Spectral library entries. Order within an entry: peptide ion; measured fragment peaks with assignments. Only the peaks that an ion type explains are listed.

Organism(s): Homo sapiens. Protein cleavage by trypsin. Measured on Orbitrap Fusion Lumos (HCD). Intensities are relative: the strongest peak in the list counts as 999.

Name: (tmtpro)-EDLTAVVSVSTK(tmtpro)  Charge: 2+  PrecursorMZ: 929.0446
BEGIN PEAKS
305.214 | 365 (whole tag)
434.257 | 383 (b1+)
451.320 | 520 (y1+)
549.285 | 618 (b2+)
552.370 | 414 (y2+)
639.400 | 845 (y3+)
662.369 | 344 (b3+)
738.468 | 304 (y4+)
763.415 | 400 (b4+)
807.485 | 168 (y5-H2O+)
825.501 | 923 (y5+)
834.453 | 711 (b5+)
920.041 | 197 (p-H2O++)
924.569 | 709 (y6+)
933.521 | 999 (b6+)
1023.636 | 185 (y7+)
1032.590 | 846 (b7+)
1094.674 | 261 (y8+)
1101.608 | 370 (b8-H2O+)
1119.622 | 264 (b8+)
1195.722 | 487 (y9+)
1200.676 | 438 (b9-H2O+)
1308.806 | 239 (y10+)
1423.823 | 201 (y11+)
END PEAKS
Posterior probability: 0.99

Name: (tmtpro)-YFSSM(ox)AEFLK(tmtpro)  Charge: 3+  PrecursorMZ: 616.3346
BEGIN PEAKS
120.081 | 404 (imm F)
191.085 | 31 (internal M(ox)A-CO)
201.087 | 107 (internal AE)
217.064 | 59 (internal SM(ox)-H2O)
219.079 | 42 (internal M(ox)A)
235.074 | 29 (internal SM(ox))
305.214 | 95 (whole tag)
348.122 | 46 (internal M(ox)AE)
440.283 | 46 (a1+)
451.320 | 999 (y1+)
468.278 | 262 (b1+)
564.404 | 543 (y2+)
587.353 | 30 (a2+)
674.381 | 37 (a3+)
684.368 | 71 (b3-H2O+)
702.378 | 290 (b3+)
711.473 | 318 (y3+)
761.414 | 31 (a4+)
771.400 | 400 (b4-H2O+)
789.411 | 278 (b4+)
822.506 | 39 (y4-H2O+)
840.515 | 75 (y4+)
872.447 | 53 (b5-CH4SO+)
911.553 | 58 (y5+)
918.436 | 28 (b5-H2O+)
936.446 | 131 (b5+)
1007.485 | 72 (b6+)
1072.527 | 53 (b7-CH4SO+)
1136.524 | 95 (b7+)
END PEAKS
Posterior probability: 0.99

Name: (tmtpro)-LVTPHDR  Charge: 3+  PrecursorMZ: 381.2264
BEGIN PEAKS
110.071 | 999 (imm H)
158.092 | 31 (y1-NH3+)
175.119 | 282 (y1+)
214.106 | 77 (y3++)
262.632 | 71 (y4++)
273.119 | 31 (y2-NH3+)
290.146 | 89 (y2+)
305.214 | 333 (whole tag)
390.304 | 155 (a1+)
410.178 | 48 (y3-NH3+)
418.299 | 556 (b1+)
427.205 | 183 (y3+)
489.373 | 26 (a2+)
507.232 | 29 (y4-NH3+)
517.367 | 155 (b2+)
524.257 | 223 (y4+)
625.304 | 36 (y5+)
END PEAKS
Posterior probability: 0.99

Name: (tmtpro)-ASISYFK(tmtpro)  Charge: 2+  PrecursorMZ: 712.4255
BEGIN PEAKS
305.214 | 469 (whole tag)
348.256 | 203 (a1+)
376.251 | 879 (b1+)
451.320 | 999 (y1+)
463.284 | 732 (b2+)
548.373 | 310 (a3+)
558.357 | 152 (b3-H2O+)
576.367 | 665 (b3+)
598.389 | 722 (y2+)
635.406 | 78 (a4+)
645.389 | 112 (b4-H2O+)
663.400 | 645 (b4+)
703.420 | 131 (p-H2O++)
761.452 | 511 (y3+)
798.467 | 150 (a5+)
808.452 | 302 (b5-H2O+)
826.463 | 651 (b5+)
830.472 | 71 (y4-H2O+)
848.484 | 987 (y4+)
945.535 | 128 (a6+)
961.568 | 273 (y5+)
973.532 | 628 (b6+)
1048.600 | 703 (y6+)
END PEAKS
Posterior probability: 0.99

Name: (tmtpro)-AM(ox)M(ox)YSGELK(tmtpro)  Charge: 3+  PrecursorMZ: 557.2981
BEGIN PEAKS
136.076 | 438 (imm Y)
145.061 | 43 (internal SG)
187.071 | 64 (internal GE)
223.107 | 30 (internal YS-CO)
251.103 | 43 (internal YS)
274.103 | 79 (internal SGE)
282.706 | 47 (y2++)
283.111 | 53 (internal M(ox)Y-CO)
305.214 | 71 (whole tag)
311.106 | 27 (internal M(ox)Y)
376.252 | 360 (b1+)
451.320 | 999 (y1+)
459.289 | 105 (b2-CH4SO+)
523.287 | 799 (b2+)
564.404 | 610 (y2+)
606.324 | 225 (b3-CH4SO+)
670.322 | 490 (b3+)
675.436 | 35 (y3-H2O+)
693.447 | 108 (y3+)
732.458 | 44 (y4-H2O+)
750.468 | 484 (y4+)
769.387 | 70 (b4-CH4SO+)
805.391 | 39 (a4+)
819.489 | 55 (y5-H2O+)
833.385 | 88 (b4+)
837.500 | 265 (y5+)
856.418 | 43 (b5-CH4SO+)
913.440 | 33 (b6-CH4SO+)
920.417 | 43 (b5+)
977.438 | 44 (b6+)
1000.564 | 27 (y6+)
1042.483 | 76 (b7-CH4SO+)
1106.481 | 81 (b7+)
END PEAKS
Posterior probability: 0.99